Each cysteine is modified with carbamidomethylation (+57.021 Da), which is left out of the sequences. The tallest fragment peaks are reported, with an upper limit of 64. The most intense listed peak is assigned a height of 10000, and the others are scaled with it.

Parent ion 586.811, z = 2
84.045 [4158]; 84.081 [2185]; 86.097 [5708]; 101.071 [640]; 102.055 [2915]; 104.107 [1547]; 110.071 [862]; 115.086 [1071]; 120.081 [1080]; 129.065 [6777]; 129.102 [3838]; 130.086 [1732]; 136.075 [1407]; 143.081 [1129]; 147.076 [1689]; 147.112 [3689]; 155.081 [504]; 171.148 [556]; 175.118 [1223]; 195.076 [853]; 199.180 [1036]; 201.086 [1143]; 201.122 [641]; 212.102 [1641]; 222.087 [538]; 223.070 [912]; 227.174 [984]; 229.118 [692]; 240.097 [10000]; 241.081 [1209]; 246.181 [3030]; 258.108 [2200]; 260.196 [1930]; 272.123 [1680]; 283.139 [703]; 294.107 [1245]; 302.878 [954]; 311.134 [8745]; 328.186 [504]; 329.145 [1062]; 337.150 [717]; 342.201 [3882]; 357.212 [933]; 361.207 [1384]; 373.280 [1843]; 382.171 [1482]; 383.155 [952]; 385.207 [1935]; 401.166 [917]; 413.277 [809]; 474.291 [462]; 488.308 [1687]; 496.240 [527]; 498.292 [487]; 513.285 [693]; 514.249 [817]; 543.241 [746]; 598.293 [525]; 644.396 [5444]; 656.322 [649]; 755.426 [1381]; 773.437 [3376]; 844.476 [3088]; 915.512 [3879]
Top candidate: EQAAEGVDLIK
Probability correct: 99%
PTMs: none; Molecular formula: C50H85N13O19; Explained intensity: 73%
Matched peaks: 84.05 E-H2O immonium, 84.08 K-NH3 immonium, 86.10 L/I immonium, 101.07 Q immonium, 102.06 a1, 115.09 internal AA-CO, 129.10 y1-H2O, 130.09 y1-NH3, 143.08 internal AA, 147.11 y1, 199.18 internal LI-CO, 201.09 internal AE, 201.12 internal DL-CO, 227.17 internal LI, 229.12 internal DL, 240.10 b2-H2O, 241.08 b2-NH3, 258.11 b2, 260.20 y2, 272.12 internal AAE, 311.13 b3-H2O, 328.19 internal VDL, 329.15 b3, 342.20 internal DLI, 373.28 y3, 382.17 b4-H2O, 383.16 b4-NH3, 385.21 internal GVDL, 401.17 internal EGVD, 488.31 y4, 513.29 y10-H2O^2, 644.40 y6, 755.43 y7-H2O, 773.44 y7, 844.48 y8, 915.51 y9

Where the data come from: Sample species: Mus musculus. Sample conditions: treatment: anti-MCCA antibody pull-down. The digest was prepared with trypsin. Note that the data were acquired on Q Exactive with HCD fragmentation.